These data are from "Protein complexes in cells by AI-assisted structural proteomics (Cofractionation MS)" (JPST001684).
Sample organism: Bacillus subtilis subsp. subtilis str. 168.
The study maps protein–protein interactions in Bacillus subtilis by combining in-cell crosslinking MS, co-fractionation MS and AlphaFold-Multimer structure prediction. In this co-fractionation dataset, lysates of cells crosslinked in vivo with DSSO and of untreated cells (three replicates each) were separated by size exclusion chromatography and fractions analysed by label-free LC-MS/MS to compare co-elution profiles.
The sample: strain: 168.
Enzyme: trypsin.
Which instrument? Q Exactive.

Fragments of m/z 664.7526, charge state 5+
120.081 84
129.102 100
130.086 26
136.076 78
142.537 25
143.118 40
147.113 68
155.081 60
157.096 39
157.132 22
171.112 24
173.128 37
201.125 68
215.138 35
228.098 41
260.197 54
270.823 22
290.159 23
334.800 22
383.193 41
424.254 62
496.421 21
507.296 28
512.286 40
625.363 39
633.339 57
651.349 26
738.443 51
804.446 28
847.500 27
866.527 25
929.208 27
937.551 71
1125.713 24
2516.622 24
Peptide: GSTPGVGLISPPPHHDIYSIEDLAQLIHDLK (0.60)
Annotated peaks: 147.113 is y1 | 260.197 is y2 | 512.286 is y4 | 625.363 is y5 | 738.443 is y6 | 866.527 is y7 | 937.551 is y8 | 129.102 is y1-H2O | 130.086 is y1-NH3 | 228.098 is b3-H2O | 651.349 is b8-H2O | 424.254 is int. PGVGL | 136.076 is imm Y